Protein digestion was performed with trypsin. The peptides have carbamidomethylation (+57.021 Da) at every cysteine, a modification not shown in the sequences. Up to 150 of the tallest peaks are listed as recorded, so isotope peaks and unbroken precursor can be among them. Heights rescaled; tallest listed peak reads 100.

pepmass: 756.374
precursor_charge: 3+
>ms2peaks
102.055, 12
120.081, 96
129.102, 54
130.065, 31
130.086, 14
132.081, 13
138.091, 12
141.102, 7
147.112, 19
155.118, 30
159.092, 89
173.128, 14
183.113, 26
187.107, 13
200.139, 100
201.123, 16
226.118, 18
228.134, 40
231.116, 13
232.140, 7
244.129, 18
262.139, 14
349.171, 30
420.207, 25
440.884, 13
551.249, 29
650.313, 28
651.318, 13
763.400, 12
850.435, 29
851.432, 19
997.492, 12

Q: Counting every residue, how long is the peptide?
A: The peptide is 20 residues long.

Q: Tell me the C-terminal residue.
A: Lysine, K.

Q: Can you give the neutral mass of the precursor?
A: From (m/z − 1.00728) × 3 we get 2266.100 Da.

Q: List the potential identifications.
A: NLDVDKLNGDWFSIVMASDK (confident, 99%)

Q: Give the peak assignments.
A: F immonium = 120.081, y1-H2O+ = 129.102, y1-NH3+ = 130.086, y1+ = 147.112, W immonium = 159.092, int(SI-CO) = 173.128, int(SI-H2O) = 183.113, a2+ = 200.139, int(SI) = 201.123, b2+ = 228.134, int(VM) = 231.116, y2-H2O+ = 244.129, y2+ = 262.139, y3+ = 349.171, y4+ = 420.207, y5+ = 551.249, y6+ = 650.313, y6+ iso1 = 651.318, y7+ = 763.400, y8+ = 850.435, y8+ iso1 = 851.432, y9+ = 997.492

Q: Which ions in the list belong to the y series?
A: y1, y2, y3, y4, y5, y6, y7, y8 and y9.